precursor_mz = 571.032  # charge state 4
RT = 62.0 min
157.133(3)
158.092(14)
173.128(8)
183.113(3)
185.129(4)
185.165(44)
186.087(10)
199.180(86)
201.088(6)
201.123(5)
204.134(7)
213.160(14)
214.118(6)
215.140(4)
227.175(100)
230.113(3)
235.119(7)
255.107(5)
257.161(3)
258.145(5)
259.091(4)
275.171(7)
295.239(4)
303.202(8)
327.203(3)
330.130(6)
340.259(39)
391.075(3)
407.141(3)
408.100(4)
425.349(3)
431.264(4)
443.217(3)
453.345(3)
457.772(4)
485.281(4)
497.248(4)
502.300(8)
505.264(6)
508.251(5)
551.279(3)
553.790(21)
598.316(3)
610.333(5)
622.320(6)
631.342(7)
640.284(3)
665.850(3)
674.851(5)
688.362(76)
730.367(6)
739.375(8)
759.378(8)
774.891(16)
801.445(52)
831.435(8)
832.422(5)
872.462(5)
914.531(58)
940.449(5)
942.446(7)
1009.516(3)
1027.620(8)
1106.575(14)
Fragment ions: 158.092 y1-NH3; 201.088 b2; 230.113 a3; 497.248 y8^2; 502.300 y4; 553.790 y9^2; 1106.575 y9
Top candidate: EAGNINQSLM[Oxidation]TLRTCMDVLR
How sure: uncertain
Precursor neutral mass: 2280.099 Da
Another precursor seems to contribute: ILLLGEAQVGK (2+, m/z 570.85): 204.134 y2; 227.175 b2; 303.202 y3; 340.259 b3; 631.342 y6; 688.362 y7; 801.445 y8; 914.531 y9

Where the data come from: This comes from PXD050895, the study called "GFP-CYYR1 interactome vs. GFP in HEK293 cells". Species: Homo sapiens. The peptides result from digestion with trypsin. The fragmentation method was HCD, and the measurements were made on Q Exactive HF-X.